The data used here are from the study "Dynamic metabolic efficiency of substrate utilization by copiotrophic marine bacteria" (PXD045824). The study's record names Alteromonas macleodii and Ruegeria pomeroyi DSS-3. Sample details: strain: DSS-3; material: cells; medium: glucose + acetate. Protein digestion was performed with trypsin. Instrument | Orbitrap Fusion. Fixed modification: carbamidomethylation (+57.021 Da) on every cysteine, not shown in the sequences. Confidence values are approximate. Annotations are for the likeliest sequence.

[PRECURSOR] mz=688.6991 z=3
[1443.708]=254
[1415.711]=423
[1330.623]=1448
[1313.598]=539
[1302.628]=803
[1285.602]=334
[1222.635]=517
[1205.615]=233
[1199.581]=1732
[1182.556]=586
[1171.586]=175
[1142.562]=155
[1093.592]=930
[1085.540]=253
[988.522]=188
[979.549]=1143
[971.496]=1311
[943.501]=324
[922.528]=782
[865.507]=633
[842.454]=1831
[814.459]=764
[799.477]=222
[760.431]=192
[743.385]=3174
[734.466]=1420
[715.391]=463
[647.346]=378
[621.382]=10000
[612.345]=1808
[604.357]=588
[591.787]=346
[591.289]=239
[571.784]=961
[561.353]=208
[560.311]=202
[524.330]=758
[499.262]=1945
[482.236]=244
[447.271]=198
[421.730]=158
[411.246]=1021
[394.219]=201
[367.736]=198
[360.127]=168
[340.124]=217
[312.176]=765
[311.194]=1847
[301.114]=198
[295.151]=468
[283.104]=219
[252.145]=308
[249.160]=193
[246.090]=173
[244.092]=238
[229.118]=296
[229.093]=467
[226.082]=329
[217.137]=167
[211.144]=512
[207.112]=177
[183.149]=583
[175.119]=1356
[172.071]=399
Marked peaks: 175.119 -> y(1) | 312.176 -> y(2) | 411.246 -> y(3) | 524.330 -> y(4) | 621.382 -> y(5) | 311.194 -> y(5)^2 | 734.466 -> y(6) | 367.736 -> y(6)^2 | 865.507 -> y(7) | 922.528 -> y(8) | 979.549 -> y(9) | 1093.592 -> y(10) | 1222.635 -> y(11) | 499.262 -> b(4) | 612.345 -> b(5) | 743.385 -> b(6) | 842.454 -> b(7) | 421.730 -> b(7)^2 | 971.496 -> b(8) | 1085.540 -> b(9) | 1142.562 -> b(10) | 571.784 -> b(10)^2 | 1199.581 -> b(11) | 1330.623 -> b(12) | 1443.708 -> b(13) | 295.151 -> y(2)-NH3 | 394.219 -> y(3)-NH3 | 604.357 -> y(5)-NH3 | 1205.615 -> y(11)-NH3 | 482.236 -> b(4)-NH3 | 1182.556 -> b(11)-NH3 | 591.289 -> b(11)-H2O^2 | 591.787 -> b(11)-NH3^2 | 1313.598 -> b(12)-NH3 | 715.391 -> a(6) | 814.459 -> a(7) | 943.501 -> a(8) | 1171.586 -> a(11) | 1302.628 -> a(12) | 1415.711 -> a(13) | 172.071 -> internal NG | 183.149 -> internal IP-CO | 211.144 -> internal IP | 226.082 -> internal EN-H2O | 229.093 -> internal NGG | 229.118 -> internal DI | 244.092 -> internal EN | 246.090 -> internal GGM | 283.104 -> internal ENG-H2O | 301.114 -> internal ENG | 447.271 -> internal PLVH
First choice: RLNDIMVENGGMIPLVHR
Probability: 99%
Modifications: none
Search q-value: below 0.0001
Protein match: Peptide/opine/nickel uptake family ABC transporter, periplasmic substrate-binding protein (SPO2814, Q5LPN4)
Protein's organism: Ruegeria pomeroyi